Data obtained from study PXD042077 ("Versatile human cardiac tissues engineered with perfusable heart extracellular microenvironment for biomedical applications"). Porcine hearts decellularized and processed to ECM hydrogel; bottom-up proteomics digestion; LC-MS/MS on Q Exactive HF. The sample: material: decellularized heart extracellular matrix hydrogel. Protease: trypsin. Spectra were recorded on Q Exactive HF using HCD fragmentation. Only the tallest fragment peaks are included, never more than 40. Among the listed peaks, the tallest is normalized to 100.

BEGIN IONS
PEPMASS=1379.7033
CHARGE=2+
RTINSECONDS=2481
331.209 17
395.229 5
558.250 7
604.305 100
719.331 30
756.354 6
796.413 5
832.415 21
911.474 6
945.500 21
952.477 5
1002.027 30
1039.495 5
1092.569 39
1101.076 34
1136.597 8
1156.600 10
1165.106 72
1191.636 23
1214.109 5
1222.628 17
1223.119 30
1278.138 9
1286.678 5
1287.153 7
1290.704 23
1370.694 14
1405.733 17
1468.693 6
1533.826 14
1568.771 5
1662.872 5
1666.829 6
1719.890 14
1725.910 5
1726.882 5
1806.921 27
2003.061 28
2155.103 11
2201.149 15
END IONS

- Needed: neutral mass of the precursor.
  That works out to 2757.392 Da: (m/z − 1.00728) × 2.

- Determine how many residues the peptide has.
  Number of residues: 27.

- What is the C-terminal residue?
  R, that is, arginine.

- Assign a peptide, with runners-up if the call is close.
  SVQN[Deamidated]GAPTPVSGEKDVVFLIDGSEGVR (0.95)

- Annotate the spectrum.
  604.305 is y6, 1165.106 is y23(2+), 1092.569 is y10, 1101.076 is y21(2+), 719.331 is y7, 1223.119 is y24(2+)+i, 1002.027 is y19(2+), 2003.061 is y19, 1806.921 is y17, 1191.636 is y11, 1290.704 is y12, 945.500 is y9, 832.415 is y8, 1222.628 is y24(2+), 1405.733 is y13, 331.209 is y3, 2201.149 is y21, 1533.826 is y14, 1719.890 is y16, 1370.694 is prec-18(2+), 2155.103 is b21, 1156.600 is y23-17(2+), 1278.138 is y25-17(2+), 1136.597 is y22(2+), 558.250 is b6, 1468.693 is b15, 756.354 is b8, 1666.829 is b17, 1662.872 is y15, 395.229 is int. PTPV, 952.477 is b10, 1214.109 is y24-17(2+)